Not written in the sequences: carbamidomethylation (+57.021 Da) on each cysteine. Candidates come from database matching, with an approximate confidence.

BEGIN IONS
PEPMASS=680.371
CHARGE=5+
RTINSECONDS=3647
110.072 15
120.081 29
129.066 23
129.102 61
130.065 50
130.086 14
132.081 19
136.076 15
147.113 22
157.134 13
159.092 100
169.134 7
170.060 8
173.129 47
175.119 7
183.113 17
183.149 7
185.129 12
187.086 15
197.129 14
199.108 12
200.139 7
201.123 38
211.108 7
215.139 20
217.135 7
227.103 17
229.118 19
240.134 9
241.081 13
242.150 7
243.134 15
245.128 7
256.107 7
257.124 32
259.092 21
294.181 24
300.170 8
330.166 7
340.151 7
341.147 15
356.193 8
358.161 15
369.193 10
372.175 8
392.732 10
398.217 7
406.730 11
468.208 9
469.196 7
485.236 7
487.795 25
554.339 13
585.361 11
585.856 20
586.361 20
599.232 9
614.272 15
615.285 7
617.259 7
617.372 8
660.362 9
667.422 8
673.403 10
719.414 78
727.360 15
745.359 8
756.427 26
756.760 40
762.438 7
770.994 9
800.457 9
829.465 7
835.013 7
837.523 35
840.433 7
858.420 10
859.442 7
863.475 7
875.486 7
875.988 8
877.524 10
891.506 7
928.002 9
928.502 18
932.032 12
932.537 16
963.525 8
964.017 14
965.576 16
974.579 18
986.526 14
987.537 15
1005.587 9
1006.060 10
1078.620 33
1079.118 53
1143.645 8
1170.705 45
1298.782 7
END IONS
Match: GAQVEEIWSLEPENFEKLKPVHGLIFLFK [0.99]
Modified residues: none | Chemical formula: C162H245N37O43 | Bonds covered: 16 of 28 | Precursor neutral mass: 3396.819 Da | Residues whose order the peaks leave open: G1-A2, W8-E11, P12-E13, N14-F15, E16-K19, P20-V21, G23-L24, F26-L27
Interpreted peaks: 110.072 [immonium H] | 120.081 [immonium F] | 129.066 [b2] | 129.102 [y1-H2O] | 130.086 [y1-NH3] | 147.113 [y1] | 159.092 [immonium W] | 257.124 [b3] | 294.181 [y2] | 330.166 [internal SLE] | 340.151 [internal VEE-H2O] | 341.147 [internal PEN] | 356.193 [b4] | 358.161 [internal VEE] | 372.175 [internal EEI] | 468.208 [b5-NH3] | 485.236 [b5] | 487.795 [y8(2+)] | 554.339 [y4] | 585.856 [y10(2+)] | 586.361 [y10(2+) iso1] | 614.272 [b6] | 617.259 [internal PENFE] | 667.422 [y5] | 719.414 [y18(3+)] | 727.360 [b7] | 835.013 [y14(2+)] | 837.523 [y7] | 965.576 [y16(2+)] | 974.579 [y8] | 1078.620 [y18(2+)] | 1079.118 [y18(2+) iso1] | 1170.705 [y10]

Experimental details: The sample comes from Homo sapiens. Protease for the digest: trypsin. For these spectra the fragmentation method was HCD.